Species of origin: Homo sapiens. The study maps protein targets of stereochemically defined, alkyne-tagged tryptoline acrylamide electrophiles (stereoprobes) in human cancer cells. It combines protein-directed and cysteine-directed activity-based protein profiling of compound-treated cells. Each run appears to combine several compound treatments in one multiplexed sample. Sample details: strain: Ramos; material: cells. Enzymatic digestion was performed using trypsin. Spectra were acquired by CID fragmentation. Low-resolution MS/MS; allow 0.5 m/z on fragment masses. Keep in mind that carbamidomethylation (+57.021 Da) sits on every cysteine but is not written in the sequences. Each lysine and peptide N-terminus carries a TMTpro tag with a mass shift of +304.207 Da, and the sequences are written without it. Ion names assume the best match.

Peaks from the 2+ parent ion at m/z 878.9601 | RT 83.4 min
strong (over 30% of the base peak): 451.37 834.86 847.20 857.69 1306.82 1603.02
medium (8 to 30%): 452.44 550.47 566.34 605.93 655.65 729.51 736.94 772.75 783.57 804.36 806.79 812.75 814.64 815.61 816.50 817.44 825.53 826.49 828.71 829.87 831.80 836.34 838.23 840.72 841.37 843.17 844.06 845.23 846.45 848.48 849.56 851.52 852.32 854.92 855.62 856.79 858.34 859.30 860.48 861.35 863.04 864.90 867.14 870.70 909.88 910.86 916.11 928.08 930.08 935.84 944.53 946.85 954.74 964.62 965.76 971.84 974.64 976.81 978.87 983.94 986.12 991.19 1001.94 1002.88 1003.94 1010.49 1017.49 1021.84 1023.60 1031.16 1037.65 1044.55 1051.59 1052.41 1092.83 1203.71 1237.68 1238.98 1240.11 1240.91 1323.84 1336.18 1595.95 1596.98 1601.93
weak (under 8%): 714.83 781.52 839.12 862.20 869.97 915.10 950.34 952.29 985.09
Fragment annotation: 451.37: y1, 452.44: y1 isotope, 566.34: y2, 783.57: b4, 860.48: y4, 869.97: prec-H2O++, 974.64: y5, 1044.55: b6, 1306.82: b8, 1323.84: y8
Peptide matches:
1. EGYENFFDK (confidence 90%)
Modifications: only the fixed ones; Precursor mass error: +5.2 ppm; Explained intensity: 14%; Bond coverage: 6 of 8; Source protein: Cytosolic 5'-nucleotidase 3A (NT5C3A, Q9H0P0); Protein's organism: Homo sapiens; Measured neutral mass: 1755.906 Da